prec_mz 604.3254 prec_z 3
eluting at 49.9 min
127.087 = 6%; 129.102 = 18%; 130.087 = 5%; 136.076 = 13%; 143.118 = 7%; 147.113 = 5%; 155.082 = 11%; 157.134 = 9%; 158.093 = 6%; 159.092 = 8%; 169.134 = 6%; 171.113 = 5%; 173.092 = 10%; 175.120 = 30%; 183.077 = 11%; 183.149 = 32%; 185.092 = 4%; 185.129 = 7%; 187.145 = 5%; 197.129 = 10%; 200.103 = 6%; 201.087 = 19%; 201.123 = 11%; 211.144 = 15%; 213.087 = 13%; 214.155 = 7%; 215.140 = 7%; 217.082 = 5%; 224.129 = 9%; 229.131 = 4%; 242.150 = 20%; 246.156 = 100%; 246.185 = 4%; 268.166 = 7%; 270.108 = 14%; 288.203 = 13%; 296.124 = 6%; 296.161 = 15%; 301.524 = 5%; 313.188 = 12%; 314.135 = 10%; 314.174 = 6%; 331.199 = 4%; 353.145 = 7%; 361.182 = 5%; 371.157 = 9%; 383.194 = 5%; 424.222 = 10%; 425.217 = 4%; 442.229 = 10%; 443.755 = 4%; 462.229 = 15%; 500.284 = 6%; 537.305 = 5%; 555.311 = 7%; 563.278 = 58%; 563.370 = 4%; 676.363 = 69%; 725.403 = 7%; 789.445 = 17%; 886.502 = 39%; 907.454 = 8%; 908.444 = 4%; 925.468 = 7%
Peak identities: 175.120 (y1+), 246.156 (y2+), 361.182 (y3+), 462.229 (y4+), 563.278 (y5+), 676.363 (y6+), 789.445 (y7+), 886.502 (y8+), 443.755 (y8++), 201.087 (b2+), 314.174 (b3+), 442.229 (b4+), 555.311 (b5+), 925.468 (b9+), 158.093 (y1-NH3+), 229.131 (y2-NH3+), 183.077 (b2-H2O+), 296.161 (b3-H2O+), 424.222 (b4-H2O+), 537.305 (b5-H2O+), 907.454 (b9-H2O+), 908.444 (b9-NH3+), 173.092 (a2+), 127.087 (GP-CO internal), 143.118 (IG-CO internal), 155.082 (GP internal), 157.134 (AL-CO internal), 171.113 (IG internal), 183.149 (PI-CO internal), 185.092 (PD-CO internal), 185.129 (AL internal), 187.145 (IT-CO internal), 197.129 (IT-H2O internal), 211.144 (PI internal), 213.087 (PD internal), 214.155 (LQ-CO internal), 215.140 (IT internal), 217.082 (DT internal), 242.150 (LQ internal), 268.166 (IGP internal), 270.108 (GPD internal), 296.124 (PDT-H2O internal), 313.188 (ALQ internal), 314.135 (PDT internal), 371.157 (GPDT internal), 383.194 (IGPD internal)
Best candidate: EALQIGPDTPIITTDAR
Confidence: 99%
Modified residues: none
Formula: C78H131N21O28
Mass error: +3.9 ppm
Intensity explained: 84%
Cleavages seen: 12 of 16
Measured neutral mass: 1809.954 Da

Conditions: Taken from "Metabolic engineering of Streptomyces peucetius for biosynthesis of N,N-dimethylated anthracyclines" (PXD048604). The sample was sourced from Streptomyces peucetius subsp. caesius. Peptides were generated by digestion with trypsin. Fragmentation was carried out by HCD, with Q Exactive HF as the instrument.